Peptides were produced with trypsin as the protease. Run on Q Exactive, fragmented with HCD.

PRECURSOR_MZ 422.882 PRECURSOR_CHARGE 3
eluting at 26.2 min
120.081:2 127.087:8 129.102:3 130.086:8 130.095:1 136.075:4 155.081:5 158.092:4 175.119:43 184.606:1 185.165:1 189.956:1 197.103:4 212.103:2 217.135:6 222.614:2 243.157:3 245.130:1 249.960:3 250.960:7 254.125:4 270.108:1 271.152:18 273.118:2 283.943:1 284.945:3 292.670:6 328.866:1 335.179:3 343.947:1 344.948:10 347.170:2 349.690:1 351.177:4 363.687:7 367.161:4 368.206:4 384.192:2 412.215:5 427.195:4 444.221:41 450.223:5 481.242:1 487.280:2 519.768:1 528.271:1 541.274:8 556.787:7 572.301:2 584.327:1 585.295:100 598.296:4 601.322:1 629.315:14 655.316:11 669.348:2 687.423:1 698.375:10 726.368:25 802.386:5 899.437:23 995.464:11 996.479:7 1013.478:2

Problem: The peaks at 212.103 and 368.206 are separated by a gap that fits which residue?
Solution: Peak-to-peak difference 156.103; matches arginine (R), residue mass 156.101.

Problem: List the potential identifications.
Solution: PGGRPFGGPPGDR - 99%

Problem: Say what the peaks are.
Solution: 585.295 = y12^2, 175.119 = y1, 444.221 = y4, 726.368 = b8, 899.437 = y9, 271.152 = int(GGR), 655.316 = y7, 698.375 = a8, 127.087 = a2, 541.274 = y5, 556.787 = y11^2, 363.687 = b8^2, 217.135 = int(PF-CO), 155.081 = b2, 802.386 = y8, 412.215 = b9^2, 450.223 = y9^2, 368.206 = b4, 427.195 = y4-NH3, 367.161 = int(PPGD), 158.092 = y1-NH3, 598.296 = y6, 351.177 = b4-NH3, 335.179 = b7^2, 212.103 = b3, 347.170 = y3, 669.348 = b7, 222.614 = y4^2, 120.081 = Imm-F, 273.118 = y2-NH3, 528.271 = y10^2, 245.130 = int(PF), 270.108 = int(PGD), 184.606 = b4^2

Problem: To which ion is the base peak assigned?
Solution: Peak at m/z 585.295, assigned y12^2: the last 12 residues (GGRPFGGPPGDR), charge 2+.